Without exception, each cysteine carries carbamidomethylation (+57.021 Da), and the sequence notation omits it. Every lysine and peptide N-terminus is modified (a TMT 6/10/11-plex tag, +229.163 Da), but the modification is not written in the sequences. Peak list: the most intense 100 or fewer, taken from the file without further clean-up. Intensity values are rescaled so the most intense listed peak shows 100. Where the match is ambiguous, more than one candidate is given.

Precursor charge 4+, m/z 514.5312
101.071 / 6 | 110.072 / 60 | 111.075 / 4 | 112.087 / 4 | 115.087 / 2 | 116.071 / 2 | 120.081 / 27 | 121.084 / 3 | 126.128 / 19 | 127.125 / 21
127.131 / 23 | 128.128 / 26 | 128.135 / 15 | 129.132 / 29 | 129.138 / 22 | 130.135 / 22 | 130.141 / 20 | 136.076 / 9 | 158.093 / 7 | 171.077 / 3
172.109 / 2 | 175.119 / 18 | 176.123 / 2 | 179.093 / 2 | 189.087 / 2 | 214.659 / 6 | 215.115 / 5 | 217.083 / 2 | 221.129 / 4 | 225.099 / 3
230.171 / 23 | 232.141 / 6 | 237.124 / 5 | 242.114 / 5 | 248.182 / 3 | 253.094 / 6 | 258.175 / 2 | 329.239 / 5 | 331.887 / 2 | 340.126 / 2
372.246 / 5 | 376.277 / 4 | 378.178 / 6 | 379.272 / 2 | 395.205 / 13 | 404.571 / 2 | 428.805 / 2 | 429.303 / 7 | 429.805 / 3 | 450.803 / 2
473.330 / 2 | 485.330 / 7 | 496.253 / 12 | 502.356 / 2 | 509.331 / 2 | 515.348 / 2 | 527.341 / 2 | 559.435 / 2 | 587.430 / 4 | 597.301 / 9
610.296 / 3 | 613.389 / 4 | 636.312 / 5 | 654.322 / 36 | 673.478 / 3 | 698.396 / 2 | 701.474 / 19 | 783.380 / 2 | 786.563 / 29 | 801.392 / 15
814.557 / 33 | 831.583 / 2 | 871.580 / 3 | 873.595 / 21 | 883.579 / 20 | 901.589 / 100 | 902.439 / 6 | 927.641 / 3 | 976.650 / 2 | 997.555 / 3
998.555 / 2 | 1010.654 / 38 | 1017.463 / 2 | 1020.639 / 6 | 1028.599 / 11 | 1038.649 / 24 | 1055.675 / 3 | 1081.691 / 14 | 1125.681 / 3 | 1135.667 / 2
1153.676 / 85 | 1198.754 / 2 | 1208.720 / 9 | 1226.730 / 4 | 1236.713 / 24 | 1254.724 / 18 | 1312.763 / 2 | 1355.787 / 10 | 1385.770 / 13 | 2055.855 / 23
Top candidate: KNISHDTFGTTYGR
P(correct): 99%
Modified residues: only the fixed ones
Formula: C85[13C]8H145N23[15N]2O27
Calculated monoisotopic mass: 2054.0951 Da
Organism: Homo sapiens
Explained peaks:
* 110.072 = imm H
* 111.075 = imm H isotope
* 112.087 = imm R-NH3
* 120.081 = imm F
* 121.084 = imm F isotope
* 126.128 = reporter
* 127.125 = reporter
* 127.131 = reporter
* 128.128 = reporter
* 128.135 = reporter
* 129.132 = reporter
* 129.138 = reporter
* 130.135 = reporter
* 130.141 = reporter
* 136.076 = imm Y
* 158.093 = y1-NH3
* 175.119 = y1
* 176.123 = y1 isotope
* 189.087 = DT-CO internal
* 215.115 = y2-NH3
* 217.083 = DT internal
* 225.099 = SH internal
* 230.171 = whole tag
* 232.141 = y2
* 253.094 = HD internal
* 340.126 = SHD internal
* 378.178 = y3-NH3
* 395.205 = y3
* 496.253 = y4
* 559.435 = a1
* 587.430 = b1
* 597.301 = y5
* 636.312 = y6-H2O
* 654.322 = y6
* 673.478 = a2
* 701.474 = b2
* 783.380 = y7-H2O
* 786.563 = a3
* 801.392 = y7
* 814.557 = b3
* 873.595 = a4
* 883.579 = b4-H2O
* 901.589 = b4
* 902.439 = y8
* 1010.654 = a5
* 1017.463 = y9
* 1020.639 = b5-H2O
* 1038.649 = b5
* 1125.681 = a6
* 1135.667 = b6-H2O
* 1153.676 = b6
* 1226.730 = a7
* 1236.713 = b7-H2O
* 1254.724 = b7

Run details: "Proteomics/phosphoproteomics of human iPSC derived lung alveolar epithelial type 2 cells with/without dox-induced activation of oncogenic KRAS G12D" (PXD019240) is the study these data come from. The sample analysed here came from Homo sapiens. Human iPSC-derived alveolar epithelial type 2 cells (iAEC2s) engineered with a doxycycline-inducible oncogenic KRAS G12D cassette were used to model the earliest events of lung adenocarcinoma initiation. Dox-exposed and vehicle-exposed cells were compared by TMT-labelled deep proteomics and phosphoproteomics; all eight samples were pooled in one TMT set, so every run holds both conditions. Sample details: strain: iPSC line with NKX2-1 GFP and SFTPC tdTomato reporters; material: iPSC-derived alveolar epithelial type 2 cells; genotype: doxycycline-inducible KRAS G12D in AAVS1; extract: whole proteome; tmt mix: doxycycline vs vehicle. Protease: trypsin. MS/MS acquired on Q Exactive HF-X. Fragment m/z values are singly charged equivalents where a charge could be assigned, and as recorded otherwise.